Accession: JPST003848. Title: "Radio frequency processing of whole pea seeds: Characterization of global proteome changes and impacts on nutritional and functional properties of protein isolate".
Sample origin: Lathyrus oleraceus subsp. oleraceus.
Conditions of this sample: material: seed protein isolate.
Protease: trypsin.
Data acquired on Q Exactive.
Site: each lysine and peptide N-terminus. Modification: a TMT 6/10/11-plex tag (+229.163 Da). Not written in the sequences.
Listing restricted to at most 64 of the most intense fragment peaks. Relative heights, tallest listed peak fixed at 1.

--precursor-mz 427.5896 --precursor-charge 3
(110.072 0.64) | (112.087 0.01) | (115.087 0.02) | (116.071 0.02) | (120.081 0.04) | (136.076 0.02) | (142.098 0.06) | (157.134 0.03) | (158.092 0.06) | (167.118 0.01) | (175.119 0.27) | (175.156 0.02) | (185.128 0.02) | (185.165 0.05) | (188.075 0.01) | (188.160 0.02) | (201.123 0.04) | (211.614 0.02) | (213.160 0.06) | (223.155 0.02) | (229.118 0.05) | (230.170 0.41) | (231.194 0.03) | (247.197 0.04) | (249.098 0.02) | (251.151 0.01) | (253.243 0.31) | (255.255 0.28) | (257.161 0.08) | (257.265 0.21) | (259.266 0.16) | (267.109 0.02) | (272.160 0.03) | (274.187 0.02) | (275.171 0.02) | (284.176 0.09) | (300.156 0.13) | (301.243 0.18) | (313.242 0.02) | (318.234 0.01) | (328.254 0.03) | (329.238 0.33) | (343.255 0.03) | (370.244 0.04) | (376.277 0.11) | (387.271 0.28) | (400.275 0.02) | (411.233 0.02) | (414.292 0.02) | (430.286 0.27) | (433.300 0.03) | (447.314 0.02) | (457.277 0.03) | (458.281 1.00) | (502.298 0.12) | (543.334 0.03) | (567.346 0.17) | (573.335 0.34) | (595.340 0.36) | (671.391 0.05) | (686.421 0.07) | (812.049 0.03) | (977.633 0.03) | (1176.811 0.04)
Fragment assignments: 175.12 -> y1, 274.19 -> y2, 387.27 -> y3, 502.30 -> y4, 573.34 -> y5, 686.42 -> y6, 329.24 -> b1, 458.28 -> b2, 595.34 -> b3, 158.09 -> y1-NH3, 257.16 -> y2-NH3, 370.24 -> y3-NH3, 301.24 -> a1, 430.29 -> a2, 567.35 -> a3, 157.13 -> int IA-CO, 185.13 -> int IA, 185.17 -> int LV-CO, 201.12 -> int DL-CO, 213.16 -> int LV, 223.16 -> int HI-CO, 229.12 -> int DL, 249.10 -> int EH-H2O, 251.15 -> int HI, 267.11 -> int EH, 300.16 -> int IAD, 110.07 -> immonium H, 112.09 -> immonium R-NH3, 230.17 -> intact tag
Peptide: VEHIADLVR
Confidence in the match: almost certain
Formula: C54[13C]4H98N15[15N]O16; Calculated mass: 1279.7451 Da; Precursor error: +1.4 ppm; Explained intensity: 73%; Bond coverage: 8 of 8; Species: Pisum sativum; Precursor neutral mass: 1279.747 Da; Stretches of unproven order: none